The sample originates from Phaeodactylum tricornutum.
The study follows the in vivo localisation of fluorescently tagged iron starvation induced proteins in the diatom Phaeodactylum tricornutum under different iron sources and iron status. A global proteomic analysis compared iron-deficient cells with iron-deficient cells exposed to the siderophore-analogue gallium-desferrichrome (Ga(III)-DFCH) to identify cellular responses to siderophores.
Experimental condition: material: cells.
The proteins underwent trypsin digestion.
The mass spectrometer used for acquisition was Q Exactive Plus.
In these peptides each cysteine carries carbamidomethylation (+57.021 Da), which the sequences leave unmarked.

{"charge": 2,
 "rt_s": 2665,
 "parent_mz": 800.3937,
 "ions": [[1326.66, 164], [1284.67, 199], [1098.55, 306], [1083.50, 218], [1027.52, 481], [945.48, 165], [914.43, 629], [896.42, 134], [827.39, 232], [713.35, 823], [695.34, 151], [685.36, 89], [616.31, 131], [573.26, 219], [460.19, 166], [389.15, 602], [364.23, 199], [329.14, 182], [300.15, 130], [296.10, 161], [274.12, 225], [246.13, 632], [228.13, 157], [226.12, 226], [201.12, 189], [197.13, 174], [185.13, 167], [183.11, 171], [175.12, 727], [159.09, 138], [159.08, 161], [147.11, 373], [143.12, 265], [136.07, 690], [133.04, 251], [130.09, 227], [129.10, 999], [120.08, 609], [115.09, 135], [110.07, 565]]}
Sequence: CIDLAISNPPTAGDR (99%)
Theoretical neutral mass: 1598.7723 Da; Cleavages seen: 9 of 14; Stretches of unproven order: C1-I2, P10-D14
Fragment ions:
- a1, 133.04
- y1, 175.12
- internal IS-H2O, 183.11
- internal LA, 185.13
- internal IS, 201.12
- a2, 246.13
- b2, 274.12
- internal DLA, 300.15
- b3, 389.15
- b5, 573.26
- y6, 616.31
- y7-H2O, 695.34
- y7, 713.35
- y8, 827.39
- y9-H2O, 896.42
- y9, 914.43
- y10, 1027.52
- y11, 1098.55
- y13, 1326.66